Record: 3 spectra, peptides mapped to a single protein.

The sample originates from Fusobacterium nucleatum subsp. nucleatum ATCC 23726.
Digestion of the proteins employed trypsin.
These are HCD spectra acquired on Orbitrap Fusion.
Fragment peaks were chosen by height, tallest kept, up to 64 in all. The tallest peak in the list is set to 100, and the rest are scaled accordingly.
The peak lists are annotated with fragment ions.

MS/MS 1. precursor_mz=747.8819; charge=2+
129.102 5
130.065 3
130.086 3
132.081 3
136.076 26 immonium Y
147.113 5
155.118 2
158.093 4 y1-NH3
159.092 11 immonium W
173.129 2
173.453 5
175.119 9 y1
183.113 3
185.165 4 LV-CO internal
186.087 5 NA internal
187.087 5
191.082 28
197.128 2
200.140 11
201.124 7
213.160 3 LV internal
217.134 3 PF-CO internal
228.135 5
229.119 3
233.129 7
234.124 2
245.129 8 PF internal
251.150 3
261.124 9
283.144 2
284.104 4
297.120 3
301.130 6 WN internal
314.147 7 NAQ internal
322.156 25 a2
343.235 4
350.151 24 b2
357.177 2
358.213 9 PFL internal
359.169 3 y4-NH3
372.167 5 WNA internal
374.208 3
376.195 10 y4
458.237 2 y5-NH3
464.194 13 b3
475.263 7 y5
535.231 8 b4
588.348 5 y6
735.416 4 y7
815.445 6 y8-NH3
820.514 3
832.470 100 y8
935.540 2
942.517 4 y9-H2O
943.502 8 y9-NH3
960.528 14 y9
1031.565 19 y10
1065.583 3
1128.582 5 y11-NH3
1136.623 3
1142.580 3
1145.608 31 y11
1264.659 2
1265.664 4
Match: YWNAQPFLVGGSR
Estimated probability: 0.99

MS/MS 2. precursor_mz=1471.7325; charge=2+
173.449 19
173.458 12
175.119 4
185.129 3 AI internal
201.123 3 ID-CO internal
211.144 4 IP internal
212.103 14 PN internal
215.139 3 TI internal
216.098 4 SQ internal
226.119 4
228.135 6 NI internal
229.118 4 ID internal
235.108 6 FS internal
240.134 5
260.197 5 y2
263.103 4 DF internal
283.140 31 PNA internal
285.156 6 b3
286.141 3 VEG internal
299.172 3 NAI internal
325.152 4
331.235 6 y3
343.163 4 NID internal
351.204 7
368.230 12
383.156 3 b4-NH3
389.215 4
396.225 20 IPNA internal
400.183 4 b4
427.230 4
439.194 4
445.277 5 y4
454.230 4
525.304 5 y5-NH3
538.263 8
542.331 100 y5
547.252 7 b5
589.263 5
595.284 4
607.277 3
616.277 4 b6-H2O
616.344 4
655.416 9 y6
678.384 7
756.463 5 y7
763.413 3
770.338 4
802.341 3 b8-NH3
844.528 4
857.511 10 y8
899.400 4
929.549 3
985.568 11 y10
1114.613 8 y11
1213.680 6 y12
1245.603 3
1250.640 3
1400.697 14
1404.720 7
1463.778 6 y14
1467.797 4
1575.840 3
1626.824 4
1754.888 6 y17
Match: GNIDFSQGVGNVGAYSYVEGATTIPNAIK
Estimated probability: 0.99

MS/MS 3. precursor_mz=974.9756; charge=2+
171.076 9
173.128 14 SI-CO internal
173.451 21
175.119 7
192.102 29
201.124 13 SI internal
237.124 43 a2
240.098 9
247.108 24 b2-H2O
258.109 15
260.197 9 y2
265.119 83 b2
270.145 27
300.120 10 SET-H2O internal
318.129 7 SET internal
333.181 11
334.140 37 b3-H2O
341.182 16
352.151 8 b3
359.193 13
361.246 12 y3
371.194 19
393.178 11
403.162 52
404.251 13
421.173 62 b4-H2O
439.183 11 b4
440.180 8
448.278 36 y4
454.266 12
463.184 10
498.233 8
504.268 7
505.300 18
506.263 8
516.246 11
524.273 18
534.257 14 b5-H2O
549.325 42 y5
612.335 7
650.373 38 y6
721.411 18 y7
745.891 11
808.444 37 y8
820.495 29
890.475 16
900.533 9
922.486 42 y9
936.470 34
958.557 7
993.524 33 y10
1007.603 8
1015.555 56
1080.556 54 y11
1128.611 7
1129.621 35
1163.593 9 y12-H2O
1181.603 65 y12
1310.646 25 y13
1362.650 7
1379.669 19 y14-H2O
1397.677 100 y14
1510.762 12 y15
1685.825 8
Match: YTSSISETSANSATTSTIK
Estimated probability: 0.99

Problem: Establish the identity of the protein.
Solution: Autotransporter domain-containing protein (HMPREF0397_1624, D5REI9).